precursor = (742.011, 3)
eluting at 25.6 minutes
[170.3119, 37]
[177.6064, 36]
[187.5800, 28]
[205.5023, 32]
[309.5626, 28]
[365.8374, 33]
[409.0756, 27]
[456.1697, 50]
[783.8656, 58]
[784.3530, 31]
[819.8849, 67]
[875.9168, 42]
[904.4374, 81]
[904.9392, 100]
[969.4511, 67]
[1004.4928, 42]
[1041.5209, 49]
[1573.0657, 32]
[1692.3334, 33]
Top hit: ESAEGLATACLHHTPSDEEVK (60%)
Identified fragments:
[170.3119, 37] (n/a)
[177.6064, 36] (n/a)
[187.5800, 28] (n/a)
[205.5023, 32] (n/a)
[309.5626, 28] (n/a)
[365.8374, 33] (n/a)
[409.0756, 27] (n/a)
[456.1697, 50] (b(5)-H2O+)
[783.8656, 58] (y(14)++)
[784.3530, 31] (n/a)
[819.8849, 67] (n/a)
[875.9168, 42] (y(16)++)
[904.4374, 81] (y(8)+)
[904.9392, 100] (n/a)
[969.4511, 67] (n/a)
[1004.4928, 42] (y(19)++)
[1041.5209, 49] (n/a)
[1573.0657, 32] (n/a)
[1692.3334, 33] (n/a)

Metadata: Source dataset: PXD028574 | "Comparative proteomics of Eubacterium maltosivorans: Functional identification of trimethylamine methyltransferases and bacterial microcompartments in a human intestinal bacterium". Sample organism: Eubacterium maltosivorans. Eubacterium maltosivorans, a human gut bacterium, was grown on different quaternary amines (carnitine, choline, betaine) and a further condition to identify proteins such as trimethylamine methyltransferases and bacterial microcompartment proteins involved in their degradation. Each condition was done in two biological replicates and analysed by shotgun proteomics. Sample conditions: material: cells; medium: basal medium with 2.5 g/L peptone and 2.5 g/L yeast extract; treatment: betaine; dose: 20 mM; time: late exponential phase. Digested with trypsin. Fragmentation by HCD; spectra measured on Orbitrap Exploris 480.